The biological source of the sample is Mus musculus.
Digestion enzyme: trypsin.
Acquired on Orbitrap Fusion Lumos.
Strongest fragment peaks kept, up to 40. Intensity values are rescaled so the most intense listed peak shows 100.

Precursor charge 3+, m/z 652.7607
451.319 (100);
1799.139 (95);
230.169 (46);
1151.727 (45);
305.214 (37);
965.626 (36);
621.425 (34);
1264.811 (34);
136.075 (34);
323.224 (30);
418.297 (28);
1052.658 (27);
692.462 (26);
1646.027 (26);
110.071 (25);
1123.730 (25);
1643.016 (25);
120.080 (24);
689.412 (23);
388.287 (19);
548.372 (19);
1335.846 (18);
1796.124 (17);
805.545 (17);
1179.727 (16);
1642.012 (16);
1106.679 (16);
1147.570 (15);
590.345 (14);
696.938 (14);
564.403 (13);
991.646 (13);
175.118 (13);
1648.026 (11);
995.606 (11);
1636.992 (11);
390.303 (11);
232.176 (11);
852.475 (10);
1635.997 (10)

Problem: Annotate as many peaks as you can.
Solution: 305.214 = intact tag, 390.303 = a1, 418.297 = b1, 451.319 = y1, 564.403 = y2, 621.425 = y3, 692.462 = y4, 696.938 = b8++, 805.545 = y5, 965.626 = b3, 991.646 = y7, 1052.658 = b4, 1106.679 = y8, 1123.730 = a5, 1151.727 = b5, 1264.811 = b6, 1335.846 = b7

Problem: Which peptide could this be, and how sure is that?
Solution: {"[+304.2071]-LK[+304.2071]DSVLAGLK[+304.2071]": "confident"}

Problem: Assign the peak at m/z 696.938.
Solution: m/z 696.938 is due to b8++, that is, the first 8 residues (LKDSVLAG), charge 2+.